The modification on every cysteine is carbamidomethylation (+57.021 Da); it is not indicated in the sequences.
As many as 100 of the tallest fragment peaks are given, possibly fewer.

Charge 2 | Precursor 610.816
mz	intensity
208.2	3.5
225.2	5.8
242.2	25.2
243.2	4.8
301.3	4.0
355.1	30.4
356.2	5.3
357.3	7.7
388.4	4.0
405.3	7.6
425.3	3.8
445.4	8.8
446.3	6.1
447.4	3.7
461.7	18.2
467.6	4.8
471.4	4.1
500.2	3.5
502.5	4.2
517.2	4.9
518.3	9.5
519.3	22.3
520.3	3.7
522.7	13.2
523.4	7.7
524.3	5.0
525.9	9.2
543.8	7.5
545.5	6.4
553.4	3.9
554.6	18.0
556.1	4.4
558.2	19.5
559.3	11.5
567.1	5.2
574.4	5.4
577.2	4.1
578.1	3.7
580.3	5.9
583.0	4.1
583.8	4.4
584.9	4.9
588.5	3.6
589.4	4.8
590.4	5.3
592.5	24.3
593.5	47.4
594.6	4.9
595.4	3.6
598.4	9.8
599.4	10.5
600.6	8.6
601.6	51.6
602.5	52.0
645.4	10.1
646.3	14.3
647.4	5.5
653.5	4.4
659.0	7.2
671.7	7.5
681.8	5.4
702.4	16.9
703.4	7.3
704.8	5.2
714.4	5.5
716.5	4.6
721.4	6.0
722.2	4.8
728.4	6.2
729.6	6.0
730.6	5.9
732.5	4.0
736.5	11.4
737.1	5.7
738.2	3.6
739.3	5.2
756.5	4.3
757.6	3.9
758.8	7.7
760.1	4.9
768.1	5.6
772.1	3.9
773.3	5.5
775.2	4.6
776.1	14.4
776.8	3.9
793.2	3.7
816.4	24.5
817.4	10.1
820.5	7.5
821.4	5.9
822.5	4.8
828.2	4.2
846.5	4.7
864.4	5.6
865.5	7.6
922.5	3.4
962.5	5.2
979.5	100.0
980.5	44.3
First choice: LQYNGSSNPLK
Estimated confidence: high
PTMs: none
Elemental formula: C53H85N15O18
Explained intensity: 39%
Bond coverage: 6 of 10
Labelled peaks: 979.5 y9 | 601.6 parent-H2O²⁺ | 980.5 y9 isotope | 242.2 b2 | 816.4 y8 | 519.3 b4 | 558.2 y5 or b5-H2O | 554.6 y10²⁺ | 702.4 y7 | 646.3 b6-NH3 | 645.4 y6 | 817.4 y8 isotope | 357.3 y3 | 703.4 y7 isotope | 225.2 b2-NH3 | 864.4 b8 | 647.4 b6-NH3 isotope | 520.3 b4 isotope

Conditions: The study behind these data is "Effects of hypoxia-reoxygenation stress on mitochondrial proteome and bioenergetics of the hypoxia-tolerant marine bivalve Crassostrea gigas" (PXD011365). Species: Magallana gigas. Recorded for this sample: material: gill mitochondria; extract: phosphoprotein-enriched mitochondrial proteins. The enzyme used for digestion was trypsin. MS2 resolution: low (0.5 m/z tolerance).